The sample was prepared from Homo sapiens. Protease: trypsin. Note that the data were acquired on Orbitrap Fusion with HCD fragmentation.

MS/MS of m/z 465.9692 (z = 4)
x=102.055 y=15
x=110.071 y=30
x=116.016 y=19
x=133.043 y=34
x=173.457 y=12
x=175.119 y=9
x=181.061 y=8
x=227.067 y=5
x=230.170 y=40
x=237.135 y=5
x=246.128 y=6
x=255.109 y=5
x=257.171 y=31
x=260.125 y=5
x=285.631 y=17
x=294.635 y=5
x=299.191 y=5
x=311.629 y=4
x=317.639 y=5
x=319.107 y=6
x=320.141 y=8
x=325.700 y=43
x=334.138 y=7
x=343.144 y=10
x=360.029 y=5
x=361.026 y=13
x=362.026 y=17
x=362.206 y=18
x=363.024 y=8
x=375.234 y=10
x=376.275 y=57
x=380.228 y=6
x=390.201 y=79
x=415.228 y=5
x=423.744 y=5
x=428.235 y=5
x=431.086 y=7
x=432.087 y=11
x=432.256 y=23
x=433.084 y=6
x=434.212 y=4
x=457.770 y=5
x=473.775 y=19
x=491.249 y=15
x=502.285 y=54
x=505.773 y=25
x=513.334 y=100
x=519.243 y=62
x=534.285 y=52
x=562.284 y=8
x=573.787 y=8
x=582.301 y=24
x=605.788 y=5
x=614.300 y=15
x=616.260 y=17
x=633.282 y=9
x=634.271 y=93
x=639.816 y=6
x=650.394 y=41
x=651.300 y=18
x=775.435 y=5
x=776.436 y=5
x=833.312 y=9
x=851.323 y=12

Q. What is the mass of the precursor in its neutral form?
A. The neutral mass is 1859.848 Da, from (m/z − 1.00728) × 4.

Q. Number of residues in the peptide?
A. 11 residues.

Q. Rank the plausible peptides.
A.
1) (tmt)-C(cam)EDC(cam)GM(ox)NVHHK(tmt) | 99%

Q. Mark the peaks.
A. 376.275 y1, 513.334 y2, 257.171 y2²⁺, 650.394 y3, 325.700 y3²⁺, 375.234 y4²⁺, 432.256 y5²⁺, 505.773 y6²⁺, 534.285 y7²⁺, 614.300 y8²⁺, 390.201 b1, 519.243 b2, 634.271 b3, 851.323 b5, 423.744 y5-NH3²⁺, 473.775 y6-CH4SO²⁺, 502.285 y7-CH4SO²⁺, 582.301 y8-CH4SO²⁺, 605.788 y8-NH3²⁺, 616.260 b3-H2O, 833.312 b5-H2O, 362.206 a1, 491.249 a2, 237.135 internal VH, 319.107 internal GM(ox)N, 102.055 Imm-E, 110.071 Imm-H, 133.043 Imm-C(cam), 230.170 tag ion

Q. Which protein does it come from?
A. Protein kinase C delta type (PRKCD, Q05655), residues 261 to 271.